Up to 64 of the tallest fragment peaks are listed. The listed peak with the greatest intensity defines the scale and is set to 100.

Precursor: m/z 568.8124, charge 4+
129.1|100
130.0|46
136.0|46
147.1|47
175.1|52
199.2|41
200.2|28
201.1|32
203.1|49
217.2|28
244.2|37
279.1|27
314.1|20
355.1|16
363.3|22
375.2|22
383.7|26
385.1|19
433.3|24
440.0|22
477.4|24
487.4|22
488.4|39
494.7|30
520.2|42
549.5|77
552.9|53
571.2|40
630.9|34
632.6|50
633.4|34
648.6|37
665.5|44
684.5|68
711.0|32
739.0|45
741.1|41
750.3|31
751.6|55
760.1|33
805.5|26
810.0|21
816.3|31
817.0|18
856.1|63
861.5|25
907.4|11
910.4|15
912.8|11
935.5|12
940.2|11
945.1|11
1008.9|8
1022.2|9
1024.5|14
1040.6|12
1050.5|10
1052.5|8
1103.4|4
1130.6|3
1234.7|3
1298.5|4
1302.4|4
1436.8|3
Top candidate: MM[Oxidation]VAITELAAKPAKFPRPER (prob. 0.50); M[Oxidation]MVAITELAAKPAKFPRPER (prob. 0.50)
Organism: Xenopus laevis
Interpreted peaks, assuming the first: 175.1 is y1 | 201.1 is y3 2+ | 279.1 is b2 | 433.3 is y11 3+ | 494.7 is y13 3+ | 549.5 is y9 2+ | 571.2 is y15 3+ | 632.6 is y17 3+ | 665.5 is y18 3+ | 684.5 is y12 2+ | 741.1 is y13 2+ | 805.5 is y14 2+ | 810.0 is b15 2+ | 856.1 is y15 2+ | 912.8 is y16 2+ | 1040.6 is b19-H2O 2+

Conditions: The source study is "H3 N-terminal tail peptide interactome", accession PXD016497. Sample source (organism): Xenopus laevis. Experimental condition: material: egg extract; extract: biotinylated H3.3 N-terminal tail peptide pull-down, streptavidin beads. The peptides come from proteins digested with trypsin. Spectra were acquired by HCD fragmentation; the instrument was Orbitrap Fusion. MS2 resolution: low (0.5 m/z tolerance).